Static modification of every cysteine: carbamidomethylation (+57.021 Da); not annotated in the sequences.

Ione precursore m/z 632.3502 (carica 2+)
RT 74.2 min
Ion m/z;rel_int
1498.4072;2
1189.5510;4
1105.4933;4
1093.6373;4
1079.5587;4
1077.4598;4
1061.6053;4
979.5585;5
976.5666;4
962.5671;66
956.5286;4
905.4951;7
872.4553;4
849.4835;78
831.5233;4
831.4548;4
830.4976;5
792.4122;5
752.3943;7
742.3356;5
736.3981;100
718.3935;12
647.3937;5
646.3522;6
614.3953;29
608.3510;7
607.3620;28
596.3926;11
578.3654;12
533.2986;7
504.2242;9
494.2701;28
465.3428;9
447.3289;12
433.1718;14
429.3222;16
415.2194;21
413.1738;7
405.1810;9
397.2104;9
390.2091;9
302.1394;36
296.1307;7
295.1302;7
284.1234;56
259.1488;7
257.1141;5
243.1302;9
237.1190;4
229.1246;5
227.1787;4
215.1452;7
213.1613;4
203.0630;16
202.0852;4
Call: DSVLIEIFATR, near certain, 99%
Monoisotopic mass: 1262.6871 Da
Error: -1.0 ppm
Share of listed intensity explained: 60%
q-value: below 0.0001
Order not fixed by the main ion series: D1-S2, F8-R11
Fragment annotation:
ion	m/z
y4	494.2701
y5	607.3620
y6	736.3981
y7	849.4835
y8	962.5671
b2	203.0630
b3	302.1394
b4	415.2194
y6-18	718.3935
b3-18	284.1234
b4-18	397.2104
int. VL	213.1613

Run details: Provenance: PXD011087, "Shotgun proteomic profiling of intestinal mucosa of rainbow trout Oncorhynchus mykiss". Species of origin: Oncorhynchus mykiss. Posterior intestinal mucosa scraped, pooled from 3 fish, lysed in urea/thiourea/CHAPS buffer, FASP digestion with trypsin/Lys-C, iRT peptides spiked; microflow C18 LC on TripleTOF 5600+, information-dependent acquisition (Top-40) for library, SWATH for quantification. Sample details: material: posterior intestinal mucosa; treatment: Yersinia ruckeri biotype 2 (A7959-11) bath exposure; time: 3 days post exposure; extract: FASP tryptic digest. The protease here was trypsin. Data were collected on TripleTOF 5600.